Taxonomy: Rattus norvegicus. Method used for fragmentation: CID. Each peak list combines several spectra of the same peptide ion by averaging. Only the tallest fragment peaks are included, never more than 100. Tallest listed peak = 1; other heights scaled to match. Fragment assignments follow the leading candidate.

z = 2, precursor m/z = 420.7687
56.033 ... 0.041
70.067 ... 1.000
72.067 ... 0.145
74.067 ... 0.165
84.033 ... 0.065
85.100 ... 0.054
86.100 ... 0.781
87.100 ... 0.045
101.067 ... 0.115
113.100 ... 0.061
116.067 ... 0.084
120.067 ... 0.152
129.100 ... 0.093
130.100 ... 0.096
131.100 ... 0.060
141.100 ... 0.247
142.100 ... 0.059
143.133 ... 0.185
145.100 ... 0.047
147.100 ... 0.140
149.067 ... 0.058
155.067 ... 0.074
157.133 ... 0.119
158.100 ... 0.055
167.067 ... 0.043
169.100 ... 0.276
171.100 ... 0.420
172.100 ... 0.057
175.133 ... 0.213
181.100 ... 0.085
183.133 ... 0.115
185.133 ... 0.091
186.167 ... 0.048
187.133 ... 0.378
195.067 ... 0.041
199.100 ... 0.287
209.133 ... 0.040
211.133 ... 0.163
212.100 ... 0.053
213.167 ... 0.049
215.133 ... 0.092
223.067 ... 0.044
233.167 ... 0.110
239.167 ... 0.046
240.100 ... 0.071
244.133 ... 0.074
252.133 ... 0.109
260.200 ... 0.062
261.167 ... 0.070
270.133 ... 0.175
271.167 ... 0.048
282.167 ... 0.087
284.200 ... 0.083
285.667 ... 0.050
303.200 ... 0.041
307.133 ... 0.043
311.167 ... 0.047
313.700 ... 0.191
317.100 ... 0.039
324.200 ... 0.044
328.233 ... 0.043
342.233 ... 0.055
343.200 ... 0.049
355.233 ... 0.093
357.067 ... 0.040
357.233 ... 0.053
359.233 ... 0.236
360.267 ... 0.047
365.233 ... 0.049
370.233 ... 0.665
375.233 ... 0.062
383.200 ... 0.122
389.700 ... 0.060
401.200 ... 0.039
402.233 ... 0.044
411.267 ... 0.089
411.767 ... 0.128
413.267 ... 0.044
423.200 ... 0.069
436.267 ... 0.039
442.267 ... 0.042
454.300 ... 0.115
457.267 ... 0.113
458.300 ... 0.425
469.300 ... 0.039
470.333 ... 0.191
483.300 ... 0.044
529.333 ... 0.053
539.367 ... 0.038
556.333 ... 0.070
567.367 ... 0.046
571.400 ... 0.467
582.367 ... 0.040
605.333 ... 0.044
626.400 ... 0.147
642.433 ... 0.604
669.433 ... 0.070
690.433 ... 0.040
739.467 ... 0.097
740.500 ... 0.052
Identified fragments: {"70.067": "P immonium", "181.100": "b2-H2O", "199.100": "b2", "252.133": "b3-H2O", "270.133": "b3", "271.167": "y2-NH3", "355.233": "int ALVA", "359.233": "y3", "370.233": "y7 2+", "411.767": "parent-H2O 2+", "458.300": "y4", "571.400": "y5", "642.433": "y6", "739.467": "y7"}
Peptide: TPALVALR (secure)
Molecular formula: C38H69N11O10
Bond coverage: 5 of 7